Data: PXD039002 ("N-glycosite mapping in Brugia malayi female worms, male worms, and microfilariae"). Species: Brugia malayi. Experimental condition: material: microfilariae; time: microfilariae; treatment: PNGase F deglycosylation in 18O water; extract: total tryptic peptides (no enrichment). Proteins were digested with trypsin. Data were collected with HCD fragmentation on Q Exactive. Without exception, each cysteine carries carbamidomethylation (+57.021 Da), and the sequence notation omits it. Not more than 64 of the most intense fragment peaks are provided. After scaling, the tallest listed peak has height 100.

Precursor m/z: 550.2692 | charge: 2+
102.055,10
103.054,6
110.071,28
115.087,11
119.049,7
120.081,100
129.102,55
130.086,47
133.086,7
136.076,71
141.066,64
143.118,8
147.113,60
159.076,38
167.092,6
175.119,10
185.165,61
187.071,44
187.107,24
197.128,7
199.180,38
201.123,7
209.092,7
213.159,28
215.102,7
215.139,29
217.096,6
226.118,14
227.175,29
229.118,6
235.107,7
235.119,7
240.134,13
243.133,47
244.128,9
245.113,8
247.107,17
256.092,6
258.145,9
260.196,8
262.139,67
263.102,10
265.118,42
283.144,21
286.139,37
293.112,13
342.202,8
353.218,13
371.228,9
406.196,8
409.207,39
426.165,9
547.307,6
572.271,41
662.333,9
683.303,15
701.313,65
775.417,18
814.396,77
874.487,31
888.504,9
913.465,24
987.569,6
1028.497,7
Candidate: ADVIEYFDK, 99%
Backbone bonds with an ion: 8 of 8; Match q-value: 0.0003; Protein: Bm13793 (Bm13793, A0A0H5S100); Position in protein: 952-960
Peak assignments: 102.055 = Imm-E, 120.081 = Imm-F, 129.102 = y1-H2O, 130.086 = y1-NH3, 136.076 = Imm-Y, 147.113 = y1, 159.076 = a2, 185.165 = internal VI-CO, 187.071 = b2, 187.107 = internal DV-CO, 213.159 = internal VI, 215.102 = internal DV, 215.139 = internal IE-CO, 235.107 = internal FD-CO, 243.133 = internal IE, 244.128 = y2-H2O, 245.113 = y2-NH3, 258.145 = a3, 262.139 = y2, 263.102 = internal FD, 265.118 = internal EY-CO, 286.139 = b3, 293.112 = internal EY, 342.202 = internal VIE, 406.196 = internal IEY, 409.207 = y3, 426.165 = internal YFD, 572.271 = y4, 683.303 = y5-H2O, 701.313 = y5, 814.396 = y6, 913.465 = y7, 1028.497 = y8
Another precursor seems to contribute: ILVLDSAEIK/2 at m/z 550.83, with 227.175 = b2, 260.196 = y2, 547.307 = y5, 662.333 = y6, 775.417 = y7, 874.487 = y8, 987.569 = y9